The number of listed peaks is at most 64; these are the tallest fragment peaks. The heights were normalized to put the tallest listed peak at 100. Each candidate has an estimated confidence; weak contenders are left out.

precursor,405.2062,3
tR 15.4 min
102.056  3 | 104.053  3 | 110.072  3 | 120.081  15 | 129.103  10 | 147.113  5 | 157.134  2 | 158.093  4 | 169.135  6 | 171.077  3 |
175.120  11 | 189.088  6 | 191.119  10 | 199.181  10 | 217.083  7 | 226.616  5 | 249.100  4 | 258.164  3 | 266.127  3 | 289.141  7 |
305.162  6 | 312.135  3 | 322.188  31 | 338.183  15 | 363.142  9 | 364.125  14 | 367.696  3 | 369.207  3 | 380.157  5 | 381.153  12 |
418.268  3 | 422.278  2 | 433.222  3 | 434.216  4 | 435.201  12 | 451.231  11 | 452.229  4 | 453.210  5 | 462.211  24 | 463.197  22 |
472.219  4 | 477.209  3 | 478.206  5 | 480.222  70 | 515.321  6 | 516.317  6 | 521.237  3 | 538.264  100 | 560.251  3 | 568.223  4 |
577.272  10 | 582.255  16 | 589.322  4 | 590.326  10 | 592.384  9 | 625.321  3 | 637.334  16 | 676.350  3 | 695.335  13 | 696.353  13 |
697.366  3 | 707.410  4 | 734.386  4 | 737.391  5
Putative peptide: QHDVPVSEFR
Conf.: high, 99%
PTMs: none
Elemental formula: C53H80N16O17
Calculated monoisotopic mass: 1212.5887 Da
Mass error: +6.6 ppm
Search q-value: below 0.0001
Source protein: Uracil phosphoribosyltransferase (upp, Q72DA4)
Residues: 20-29
Precursor neutral mass: 1212.597 Da
Assignments: y1 175.120; y2 322.188; y3 451.231; y4 538.264; y5 637.334; y6 734.386; y6^2 367.696; b2 266.127; b3 381.153; b4 480.222; b5 577.272; b5^2 289.141; b6 676.350; y1-17 158.093; y2-17 305.162; y3-18 433.222; y4-17 521.237; b2-17 249.100; b3-18 363.142; b3-17 364.125; b4-18 462.211; b4-17 463.197; b5-17 560.251; a4 452.229; int(SE-28) 189.088; int(SE) 217.083; imm E 102.056; imm H 110.072; imm F 120.081

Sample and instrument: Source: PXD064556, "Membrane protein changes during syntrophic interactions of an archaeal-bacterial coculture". Species in the dataset: Nitratidesulfovibrio vulgaris str. Hildenborough and Methanococcus maripaludis S2. Sample conditions: material: whole cells; medium: CCMA medium, anaerobic, 37 °C; time: stationary phase. The protease used was trypsin. Peptides were fragmented with HCD and the spectra were recorded on Orbitrap Exploris 480.